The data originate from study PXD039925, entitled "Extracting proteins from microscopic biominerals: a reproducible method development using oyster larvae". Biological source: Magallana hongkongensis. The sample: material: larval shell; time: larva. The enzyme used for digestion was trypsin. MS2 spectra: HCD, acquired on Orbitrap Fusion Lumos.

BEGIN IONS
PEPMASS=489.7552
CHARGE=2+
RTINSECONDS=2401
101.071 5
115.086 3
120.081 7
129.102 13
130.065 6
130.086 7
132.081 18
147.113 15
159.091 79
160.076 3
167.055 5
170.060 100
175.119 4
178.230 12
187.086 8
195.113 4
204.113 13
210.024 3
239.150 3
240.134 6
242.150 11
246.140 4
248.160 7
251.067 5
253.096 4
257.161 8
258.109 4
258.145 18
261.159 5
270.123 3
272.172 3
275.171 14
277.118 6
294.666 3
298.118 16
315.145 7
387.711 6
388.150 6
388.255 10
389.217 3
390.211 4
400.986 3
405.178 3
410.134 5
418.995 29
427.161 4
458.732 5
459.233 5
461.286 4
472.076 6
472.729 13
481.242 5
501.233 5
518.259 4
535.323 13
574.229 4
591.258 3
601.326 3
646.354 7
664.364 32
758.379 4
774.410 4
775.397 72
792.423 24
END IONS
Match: WQEFLQK, 99%
Chemical formula: C47H67N11O12 | Share of listed intensity explained: 57% | Neutral mass: 977.496 Da | Residues the ladder does not order: none
Ion assignments: 101.071 [imm Q], 120.081 [imm F], 129.102 [y1-H2O], 130.086 [y1-NH3], 147.113 [y1], 159.091 [imm W], 242.150 [int(LQ)], 257.161 [y2-H2O], 258.109 [int(QE)], 258.145 [y2-NH3], 261.159 [int(FL)], 275.171 [y2], 277.118 [int(EF)], 298.118 [b2-NH3], 315.145 [b2], 387.711 [y6-H2O(2+)], 388.255 [y3], 389.217 [int(FLQ)], 405.178 [int(QEF)], 427.161 [b3-NH3], 481.242 [precursor-NH3(2+)], 518.259 [int(QEFL)], 535.323 [y4], 574.229 [b4-NH3], 591.258 [b4], 646.354 [y5-H2O], 664.364 [y5], 774.410 [y6-H2O], 775.397 [y6-NH3], 792.423 [y6]